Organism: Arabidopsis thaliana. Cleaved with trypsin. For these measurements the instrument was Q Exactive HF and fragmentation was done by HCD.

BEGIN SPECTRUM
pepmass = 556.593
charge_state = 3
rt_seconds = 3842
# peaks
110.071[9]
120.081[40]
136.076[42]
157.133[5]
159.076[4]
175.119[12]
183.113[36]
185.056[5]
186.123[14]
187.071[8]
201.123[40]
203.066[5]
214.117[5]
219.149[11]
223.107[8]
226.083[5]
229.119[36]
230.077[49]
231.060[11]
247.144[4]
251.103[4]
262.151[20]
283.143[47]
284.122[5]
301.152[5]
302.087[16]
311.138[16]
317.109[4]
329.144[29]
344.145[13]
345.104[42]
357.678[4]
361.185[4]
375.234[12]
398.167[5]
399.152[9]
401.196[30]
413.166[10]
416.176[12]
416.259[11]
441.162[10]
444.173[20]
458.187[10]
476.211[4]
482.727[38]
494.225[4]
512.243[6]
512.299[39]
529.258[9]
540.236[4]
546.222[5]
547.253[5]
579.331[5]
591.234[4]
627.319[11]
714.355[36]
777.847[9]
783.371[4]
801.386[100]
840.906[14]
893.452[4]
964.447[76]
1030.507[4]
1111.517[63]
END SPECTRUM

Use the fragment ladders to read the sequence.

The precursor m/z of 556.593 at charge 3+ translates to a neutral mass of 1666.757 Da.

The y-ion series, read from the C-terminus, with a start of 19.018 (water plus a proton):
y1 175.119: +156.101 = R
y2 262.151: +87.032 = S
y3 375.234: +113.083 = L/I
y4 512.299: +137.065 = H
y5 627.319: +115.020 = D
y6 714.355: +87.036 = S
y7 801.386: +87.031 = S
y8 964.447: +163.061 = Y
y9 1111.517: +147.070 = F
Final y -> MH+: 556.25 = a gap that this step does not resolve

b ladder, starting at 1.007 for a proton, read from the N-terminus:
b2 229.119: +228.112 = a gap that may be D + L/I, or E + V, or M + P (this step gives no order)
b3 344.145: +115.026 = D
b4 458.187: +114.042 = N

From b 458.187, y 1111.517 and the neutral mass: 99.07 = V

These steps get as far as <gap 228.112>DNVFYSSDHLSR, leaving the gaps open. I and L are not distinguished.

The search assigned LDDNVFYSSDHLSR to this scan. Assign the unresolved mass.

228.112: LD, 228.111 by calculation
The peptide's calculated mass is 1666.759 Da.

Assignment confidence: 0.99
Assignments:
ion	m/z
immonium H	110.071
immonium F	120.081
immonium Y	136.076
y(1)	175.119
internal SD-18	185.056
internal NV-28	186.123
a(2)	201.123
internal SD	203.066
internal NV	214.117
internal VF-28	219.149
internal YS-28	223.107
b(2)	229.119
internal DN	230.077
internal DD	231.060
internal VF	247.144
internal YS	251.103
y(2)	262.151
internal FY-28	283.143
internal FY	311.138
internal DNV	329.144
b(3)	344.145
internal DDN	345.104
y(6)^2	357.678
internal NVF	361.185
y(3)	375.234
y(7)^2	401.196
b(4)-17	441.162
internal DDNV	444.173
b(4)	458.187
internal DNVF	476.211
y(8)^2	482.727
y(4)	512.299
b(5)-17	540.236
y(9)-18^2	547.253
y(5)	627.319
y(6)	714.355
y(13)^2	777.847
y(7)-18	783.371
y(7)	801.386
y(8)	964.447
y(9)	1111.517